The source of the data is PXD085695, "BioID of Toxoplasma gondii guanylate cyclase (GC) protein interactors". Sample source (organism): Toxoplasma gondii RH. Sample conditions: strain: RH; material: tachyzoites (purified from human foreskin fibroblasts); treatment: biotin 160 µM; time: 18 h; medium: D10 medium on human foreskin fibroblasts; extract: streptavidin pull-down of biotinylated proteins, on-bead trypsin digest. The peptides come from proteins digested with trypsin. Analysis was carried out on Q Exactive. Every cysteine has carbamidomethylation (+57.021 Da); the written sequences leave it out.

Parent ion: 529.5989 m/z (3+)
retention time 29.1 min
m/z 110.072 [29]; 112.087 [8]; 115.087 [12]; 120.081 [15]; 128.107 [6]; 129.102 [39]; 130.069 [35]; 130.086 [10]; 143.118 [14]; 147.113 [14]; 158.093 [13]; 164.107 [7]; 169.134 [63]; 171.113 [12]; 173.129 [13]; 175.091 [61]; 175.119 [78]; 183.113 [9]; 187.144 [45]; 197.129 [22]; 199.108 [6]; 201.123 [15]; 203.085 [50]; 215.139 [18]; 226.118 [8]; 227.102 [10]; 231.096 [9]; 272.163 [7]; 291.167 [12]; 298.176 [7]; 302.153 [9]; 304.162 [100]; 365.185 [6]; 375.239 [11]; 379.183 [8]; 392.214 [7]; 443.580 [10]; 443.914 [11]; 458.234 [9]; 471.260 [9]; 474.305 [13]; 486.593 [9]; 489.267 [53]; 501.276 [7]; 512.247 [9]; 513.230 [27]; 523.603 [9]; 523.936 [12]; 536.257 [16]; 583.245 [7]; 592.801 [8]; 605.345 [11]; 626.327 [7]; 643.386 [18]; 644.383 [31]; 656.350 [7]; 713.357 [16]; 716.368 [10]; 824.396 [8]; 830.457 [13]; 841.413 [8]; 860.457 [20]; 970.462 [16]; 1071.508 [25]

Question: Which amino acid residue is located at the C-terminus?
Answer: It is lysine (K).

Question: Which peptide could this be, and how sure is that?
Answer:
1. MAVTLTEQSHPTSGK | almost certain

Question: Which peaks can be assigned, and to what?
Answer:
  147.113 y1
  291.167 y3
  392.214 y4
  489.267 y5
  626.327 y6
  713.357 y7
  841.413 y8
  970.462 y9
  1071.508 y10
  536.257 y10^2
  592.801 y11^2
  203.085 b2
  302.153 b3
  129.102 y1-H2O
  130.086 y1-NH3
  471.260 y5-H2O
  824.396 y8-NH3
  175.091 a2
  272.163 int. AVT
  110.072 imm H
Further peaks fit a co-eluting peptide: EEGRREPQMVSLR, 3+, precursor 529.61. Ions: y1 175.119, y3 375.239, y4 474.305, y5 605.345, y7 830.457